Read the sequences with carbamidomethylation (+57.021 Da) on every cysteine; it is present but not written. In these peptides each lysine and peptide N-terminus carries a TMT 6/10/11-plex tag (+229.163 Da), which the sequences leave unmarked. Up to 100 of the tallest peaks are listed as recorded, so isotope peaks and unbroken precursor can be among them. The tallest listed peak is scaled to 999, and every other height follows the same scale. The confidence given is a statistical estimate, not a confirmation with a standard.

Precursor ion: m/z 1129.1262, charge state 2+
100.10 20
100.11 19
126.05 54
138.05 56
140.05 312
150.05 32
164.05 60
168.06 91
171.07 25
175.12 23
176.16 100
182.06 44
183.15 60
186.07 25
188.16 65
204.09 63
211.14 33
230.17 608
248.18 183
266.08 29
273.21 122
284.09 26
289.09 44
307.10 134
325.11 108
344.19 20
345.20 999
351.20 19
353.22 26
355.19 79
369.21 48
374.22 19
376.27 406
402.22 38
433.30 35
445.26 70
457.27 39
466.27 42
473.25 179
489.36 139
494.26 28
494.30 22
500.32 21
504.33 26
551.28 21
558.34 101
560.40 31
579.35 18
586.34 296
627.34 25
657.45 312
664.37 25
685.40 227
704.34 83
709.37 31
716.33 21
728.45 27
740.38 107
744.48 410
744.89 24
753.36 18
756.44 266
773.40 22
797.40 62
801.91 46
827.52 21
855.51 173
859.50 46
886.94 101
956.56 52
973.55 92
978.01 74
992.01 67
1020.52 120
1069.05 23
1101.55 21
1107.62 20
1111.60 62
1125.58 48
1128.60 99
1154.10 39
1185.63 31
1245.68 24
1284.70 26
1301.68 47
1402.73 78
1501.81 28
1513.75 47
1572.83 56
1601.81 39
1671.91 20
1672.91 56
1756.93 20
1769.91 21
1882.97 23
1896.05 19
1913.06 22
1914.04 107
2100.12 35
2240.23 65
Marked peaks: 376.27 y1+ +K, 489.36 y2+ +L, 560.40 y3+ +A, 657.45 y4+ +P, 744.48 y5+ +S, 859.50 y6+ +D, 973.55 y7+ +N, 1301.68 y11+, 1402.73 y12+ +T, 1501.81 y13+ +V, 1572.83 y14+ +A, 1671.91 y15+ +V, 1913.06 y18+ +GAI, 345.20 b1+ +N(deam), 402.22 b2+ +G, 473.25 b3+ +A, 586.34 b4+ +I, 685.40 b5+ +V, 756.44 b6+ +A, 855.51 b7+ +V, 956.56 b8+ +T, 1185.63 b11+ +GDG, 1284.70 b12+ +V, 1513.75 b14+ +ND, 374.22 a2+, 445.26 a3+, 558.34 a4+, 728.45 a6+, 827.52 a7+, 230.17 cleaved tag
Best hit: N(deam)GAIVAVTGDGVNDSPALK (prob. 0.99)
Modifications: deamidation on N1
Elemental formula: C92[13C]8H167N23[15N]2O33
Precursor error: +0.5 ppm
Matched intensity: 57%
Source protein: Sodium/potassium-transporting ATPase subunit alpha (NEMVEDRAFT_v1g245490, A7SII2)
Protein positions: 744-762
Taxon: Nematostella vectensis
Observed mass: 2256.238 Da
Residues whose order the peaks leave open: G9-G11

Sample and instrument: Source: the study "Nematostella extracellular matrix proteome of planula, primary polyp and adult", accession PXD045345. The sample material stems from Nematostella vectensis. The sample: material: decellularized mesoglea (extracellular matrix). The proteins had been digested by trypsin. The mass spectrometer used for acquisition was Q Exactive.